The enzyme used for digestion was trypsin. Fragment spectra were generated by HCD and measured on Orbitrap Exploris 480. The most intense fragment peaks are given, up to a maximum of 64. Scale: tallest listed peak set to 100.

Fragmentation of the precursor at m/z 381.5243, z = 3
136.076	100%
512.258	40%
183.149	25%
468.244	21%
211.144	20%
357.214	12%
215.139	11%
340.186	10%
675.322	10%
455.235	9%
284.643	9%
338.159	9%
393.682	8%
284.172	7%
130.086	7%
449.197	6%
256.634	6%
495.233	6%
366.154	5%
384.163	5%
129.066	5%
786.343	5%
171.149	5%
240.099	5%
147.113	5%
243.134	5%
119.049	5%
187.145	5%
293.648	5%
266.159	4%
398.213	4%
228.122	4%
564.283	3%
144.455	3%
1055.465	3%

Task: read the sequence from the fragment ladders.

From precursor m/z 381.5243 and charge 3+, the neutral mass comes to 1141.551 Da.

y fragments, read from the C-terminus, starting with one water and one proton (19.018):
y1 147.113: +128.095 = K
y2 284.172: +137.059 = H
y3 398.213: +114.041 = N
y4 455.235: +57.022 = G
y5 512.258: +57.023 = G
y6 675.322: +163.064 = Y
From the last y ion to the whole peptide (MH+): 467.24 = an unread stretch

b series (read from the N-terminus; start 1.007, a proton):
b2 211.144: +210.137 = a mass that would fit L/I + P
b3 340.186: +129.042 = E
b4 468.244: +128.058 = Q

Putting the steps together: (210.137 Da)EQYGGNHK. This is not a full sequence.

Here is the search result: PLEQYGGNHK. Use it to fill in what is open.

PL weighs 210.137, for the gap of 210.137.
Its calculated mass is 1141.552 Da, and the precursor gives 1141.551.

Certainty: high
Annotated peaks:
m/z 130.086: y1-NH3
m/z 136.076: Imm-Y
m/z 147.113: y1
m/z 183.149: a2
m/z 211.144: b2
m/z 215.139: int LE-CO
m/z 228.122: y4++
m/z 243.134: int LE
m/z 256.634: y5++
m/z 266.159: y2-H2O
m/z 284.172: y2
m/z 338.159: y6++
m/z 340.186: b3
m/z 366.154: int GGNH
m/z 393.682: y7-NH3++
m/z 398.213: y3
m/z 455.235: y4
m/z 468.244: b4
m/z 495.233: y5-NH3
m/z 512.258: y5
m/z 675.322: y6
m/z 786.343: y7-NH3